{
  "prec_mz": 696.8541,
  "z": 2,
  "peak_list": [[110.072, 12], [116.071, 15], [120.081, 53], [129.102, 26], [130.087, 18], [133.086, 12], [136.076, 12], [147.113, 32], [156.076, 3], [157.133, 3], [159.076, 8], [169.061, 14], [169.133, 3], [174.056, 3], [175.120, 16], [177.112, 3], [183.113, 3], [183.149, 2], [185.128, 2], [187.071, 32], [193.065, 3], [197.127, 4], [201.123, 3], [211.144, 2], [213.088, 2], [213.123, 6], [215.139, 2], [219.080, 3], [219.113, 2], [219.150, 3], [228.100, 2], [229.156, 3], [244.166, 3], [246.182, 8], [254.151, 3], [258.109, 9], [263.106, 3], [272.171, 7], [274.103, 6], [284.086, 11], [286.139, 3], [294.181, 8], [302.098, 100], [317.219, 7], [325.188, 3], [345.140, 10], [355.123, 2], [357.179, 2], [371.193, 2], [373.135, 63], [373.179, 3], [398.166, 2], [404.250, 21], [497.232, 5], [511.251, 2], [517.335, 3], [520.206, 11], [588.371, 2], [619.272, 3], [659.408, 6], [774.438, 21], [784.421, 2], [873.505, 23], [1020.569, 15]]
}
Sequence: [+27.9949]-SADAFVDAALSAVK - fairly high
Modified residues: formylation on the N-terminus | Elemental formula: C61H97N15O22 | Monoisotopic mass: 1391.6933 Da | Precursor error: +0.3 ppm | Share of listed intensity explained: 78% | Backbone bonds with an ion: 12 of 13 | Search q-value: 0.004 | Measured neutral mass: 1391.694 Da | Order not fixed by the main ion series: S1-A2
Interpreted peaks: {"b3": 302.098, "b4": 373.135, "immonium F": 120.081, "y1": 147.113, "b2": 187.071, "y1-H2O": 129.102, "y9": 873.505, "y4": 404.250, "y8": 774.438, "y1-NH3": 130.087, "y10": 1020.569, "b2-H2O": 169.061, "b5": 520.206, "b3-H2O": 284.086, "a4": 345.140, "int. ADA": 258.109, "a2": 159.076, "y2": 246.182, "y3": 317.219, "a3": 274.103, "y7": 659.408, "y2-NH3": 229.156, "int. VDA": 286.139, "int. LS": 201.123, "int. AL-CO": 157.133, "int. LS-H2O": 183.113, "b6": 619.272, "y5": 517.335, "int. AF": 219.113, "b4-H2O": 355.123, "y6": 588.371, "int. AL": 185.128, "int. DAAL": 371.193, "int. VDAA": 357.179}

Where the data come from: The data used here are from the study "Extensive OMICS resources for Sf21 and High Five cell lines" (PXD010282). The study covers Spodoptera frugiperda and Trichoplusia ni. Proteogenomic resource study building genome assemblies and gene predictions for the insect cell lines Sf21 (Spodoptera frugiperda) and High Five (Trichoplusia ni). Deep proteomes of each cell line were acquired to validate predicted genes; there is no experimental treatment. The sample: strain: Sf21; material: cells; extract: tryptic peptides, high pH reversed-phase prefractionated; method: MaxQuant Andromeda peak list, HCD FTMS. Digestion was done with trypsin. Multiply charged fragments may be listed at their singly charged m/z, since the data were charge-deconvoluted.